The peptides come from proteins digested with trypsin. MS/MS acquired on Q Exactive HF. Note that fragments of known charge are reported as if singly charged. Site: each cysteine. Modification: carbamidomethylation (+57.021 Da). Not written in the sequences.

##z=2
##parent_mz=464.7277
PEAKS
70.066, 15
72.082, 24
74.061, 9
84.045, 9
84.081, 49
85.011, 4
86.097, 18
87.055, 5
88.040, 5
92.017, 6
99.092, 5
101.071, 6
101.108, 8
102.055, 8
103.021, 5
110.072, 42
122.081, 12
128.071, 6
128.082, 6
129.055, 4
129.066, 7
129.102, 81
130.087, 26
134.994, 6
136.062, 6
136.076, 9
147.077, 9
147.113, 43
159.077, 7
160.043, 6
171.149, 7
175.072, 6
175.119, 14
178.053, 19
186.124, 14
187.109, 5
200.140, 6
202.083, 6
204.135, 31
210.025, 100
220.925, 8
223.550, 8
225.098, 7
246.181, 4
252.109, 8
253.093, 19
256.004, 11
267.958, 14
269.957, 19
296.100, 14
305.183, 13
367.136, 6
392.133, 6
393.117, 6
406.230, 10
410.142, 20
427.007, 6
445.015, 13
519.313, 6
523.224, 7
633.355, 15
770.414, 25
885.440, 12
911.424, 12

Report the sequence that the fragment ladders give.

The precursor has m/z 464.7277 and charge 2+, which gives a neutral mass of 927.441 Da.

Reading from the C-terminal end, the y series starts at water plus a proton (19.018):
y1 147.113: +128.095 = K
y2 204.135: +57.022 = G
y3 305.183: +101.048 = T
y4 406.230: +101.047 = T
y5 519.313: +113.083 = L/I
y6 633.355: +114.042 = N
y7 770.414: +137.059 = H
Delta (MH+ - last y): 158.03 = D with the terminal +43.01

Here is the b series, read from the N-terminus and starting from a proton (1.007):
b? 296.100: +295.093 = residues not identified by this step
b? 410.142: +114.042 = N
b? 523.224: +113.082 = L/I

matched_peptide = [+43.0058]-DHNITTGK; calculated_mass = 927.441 Da. Note that the steps do not separate L from I.

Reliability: 0.90
What each peak is: 74.061 = T immonium, 84.081 = K-17 immonium, 86.097 = L/I immonium, 87.055 = N immonium, 88.040 = D immonium, 101.108 = K immonium, 110.072 = H immonium, 129.102 = y1-18, 130.087 = y1-17, 147.113 = y1, 186.124 = y2-18, 187.109 = y2-17, 204.135 = y2, 296.100 = b2, 305.183 = y3, 392.133 = b3-18, 393.117 = b3-17, 406.230 = y4, 410.142 = b3, 519.313 = y5, 523.224 = b4, 633.355 = y6, 770.414 = y7